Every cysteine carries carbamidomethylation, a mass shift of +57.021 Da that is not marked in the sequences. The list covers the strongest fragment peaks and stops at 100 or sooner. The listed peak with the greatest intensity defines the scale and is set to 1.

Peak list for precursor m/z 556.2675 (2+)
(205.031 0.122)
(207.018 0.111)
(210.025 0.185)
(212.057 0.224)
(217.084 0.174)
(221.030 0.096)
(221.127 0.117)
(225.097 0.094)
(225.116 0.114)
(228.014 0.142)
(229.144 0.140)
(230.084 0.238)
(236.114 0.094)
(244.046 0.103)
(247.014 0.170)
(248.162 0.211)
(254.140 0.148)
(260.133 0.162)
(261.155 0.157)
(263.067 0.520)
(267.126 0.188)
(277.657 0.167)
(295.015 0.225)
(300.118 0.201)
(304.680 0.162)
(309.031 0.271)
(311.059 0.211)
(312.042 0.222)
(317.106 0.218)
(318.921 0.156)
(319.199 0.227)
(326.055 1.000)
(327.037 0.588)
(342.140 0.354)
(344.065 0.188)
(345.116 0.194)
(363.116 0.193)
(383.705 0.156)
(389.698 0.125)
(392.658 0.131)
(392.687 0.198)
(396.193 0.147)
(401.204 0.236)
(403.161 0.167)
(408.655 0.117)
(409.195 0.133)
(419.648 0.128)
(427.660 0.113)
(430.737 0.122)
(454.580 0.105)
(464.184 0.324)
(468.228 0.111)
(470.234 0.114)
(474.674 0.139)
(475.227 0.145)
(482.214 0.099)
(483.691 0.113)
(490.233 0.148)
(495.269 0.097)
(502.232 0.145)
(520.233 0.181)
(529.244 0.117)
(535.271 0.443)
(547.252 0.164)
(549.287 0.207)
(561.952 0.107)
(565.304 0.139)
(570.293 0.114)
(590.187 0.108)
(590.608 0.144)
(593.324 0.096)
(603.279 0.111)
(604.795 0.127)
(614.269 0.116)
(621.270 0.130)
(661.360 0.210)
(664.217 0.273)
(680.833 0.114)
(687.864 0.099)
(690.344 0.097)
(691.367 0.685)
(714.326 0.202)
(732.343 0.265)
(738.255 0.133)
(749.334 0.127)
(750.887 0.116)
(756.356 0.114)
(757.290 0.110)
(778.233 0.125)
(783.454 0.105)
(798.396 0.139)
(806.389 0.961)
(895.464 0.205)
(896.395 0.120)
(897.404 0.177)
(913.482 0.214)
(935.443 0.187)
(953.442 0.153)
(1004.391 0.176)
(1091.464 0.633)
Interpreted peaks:
248.16	y2 +TK
319.20	y3 +A
535.27	y5 +TD
691.37	y7 +GV
806.39	y8 +D
953.44	y9 +F
935.44	y9-H2O
468.23	y9-H2O^2+
403.16	b4-H2O
547.25	p-H2O^2+
Best hit: GTFDGVTDATK - high; else GTFDGVADTTK - very low
Modified residues: none
Elemental formula: C47H74N12O19
Monoisotopic mass: 1110.5193 Da
Mass error: +1.0 ppm
Matched intensity: 17%
Species: Saccharomyces cerevisiae
Neutral mass: 1110.520 Da

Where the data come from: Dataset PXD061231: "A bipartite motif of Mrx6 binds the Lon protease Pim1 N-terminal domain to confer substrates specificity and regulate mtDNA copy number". The sample originates from Saccharomyces cerevisiae. Sample details: material: mitochondria. Proteins were subjected to digestion with trypsin. Run on impact II. Note that fragments of known charge are reported as if singly charged.